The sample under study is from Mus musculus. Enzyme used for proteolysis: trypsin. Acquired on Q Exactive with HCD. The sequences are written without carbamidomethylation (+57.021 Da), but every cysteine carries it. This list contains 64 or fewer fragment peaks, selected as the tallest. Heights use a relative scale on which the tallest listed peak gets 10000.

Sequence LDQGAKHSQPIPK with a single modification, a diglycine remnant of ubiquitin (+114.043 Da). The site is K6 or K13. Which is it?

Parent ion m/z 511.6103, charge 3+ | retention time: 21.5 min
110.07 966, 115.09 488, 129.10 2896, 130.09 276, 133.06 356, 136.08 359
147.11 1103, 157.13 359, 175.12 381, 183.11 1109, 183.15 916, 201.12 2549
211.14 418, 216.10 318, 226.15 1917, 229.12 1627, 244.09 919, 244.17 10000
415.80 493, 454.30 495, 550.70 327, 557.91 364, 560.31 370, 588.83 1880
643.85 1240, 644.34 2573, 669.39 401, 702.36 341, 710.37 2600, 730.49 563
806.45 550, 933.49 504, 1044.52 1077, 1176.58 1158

The residue carrying it is K6: LDQGAK(gg)HSQPIPK. Looking at y1 at 147.11, y2 at 244.17 and b10 at 1176.58, the match is with K6, not with K13.

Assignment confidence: 99%
Ions assigned:
110.07 → immonium H
129.10 → y1-18
130.09 → y1-17
147.11 → y1
183.15 → int(PI-28)
201.12 → a2
211.14 → int(PI)
216.10 → int(SQ)
226.15 → y2-18
229.12 → b2
244.09 → int(DQ)
244.17 → y2
454.30 → y4
560.31 → y9^2+
588.83 → y10^2+
643.85 → y11-18^2+
644.34 → y11-17^2+
669.39 → y6
710.37 → y12^2+
806.45 → y7
1176.58 → b10